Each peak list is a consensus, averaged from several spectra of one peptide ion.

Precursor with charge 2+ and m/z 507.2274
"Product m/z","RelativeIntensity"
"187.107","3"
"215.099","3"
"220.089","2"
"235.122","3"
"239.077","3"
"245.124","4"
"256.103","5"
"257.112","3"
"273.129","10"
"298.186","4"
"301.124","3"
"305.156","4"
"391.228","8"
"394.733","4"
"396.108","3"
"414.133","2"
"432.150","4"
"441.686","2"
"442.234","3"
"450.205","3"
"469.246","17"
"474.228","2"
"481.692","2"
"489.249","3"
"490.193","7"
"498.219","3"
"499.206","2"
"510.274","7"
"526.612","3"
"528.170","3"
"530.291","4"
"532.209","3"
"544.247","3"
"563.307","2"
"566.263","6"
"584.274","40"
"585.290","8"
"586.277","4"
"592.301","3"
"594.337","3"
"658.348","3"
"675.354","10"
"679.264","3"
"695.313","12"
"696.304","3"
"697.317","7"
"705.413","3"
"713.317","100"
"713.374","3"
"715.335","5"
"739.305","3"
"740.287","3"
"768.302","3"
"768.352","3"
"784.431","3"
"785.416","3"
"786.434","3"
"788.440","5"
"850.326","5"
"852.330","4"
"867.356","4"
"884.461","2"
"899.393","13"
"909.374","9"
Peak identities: 469.246 [y3], 584.274 [y4], 713.317 [y5], 899.393 [y6], 450.205 [y6^2], 301.124 [b2], 305.156 [y2-NH3], 566.263 [y4-H2O], 695.313 [y5-H2O], 441.686 [y6-NH3^2], 528.170 [b4-NH3], 273.129 [a2], 498.219 [prec-H2O^2]
Candidate sequences:
1. NWEDFFR 98%
Molecular formula: C48H60N12O13; Monoisotopic mass: 1012.4403 Da; Bond coverage: 4 of 6

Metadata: Sample: Zea mays. The data were collected using CID fragmentation.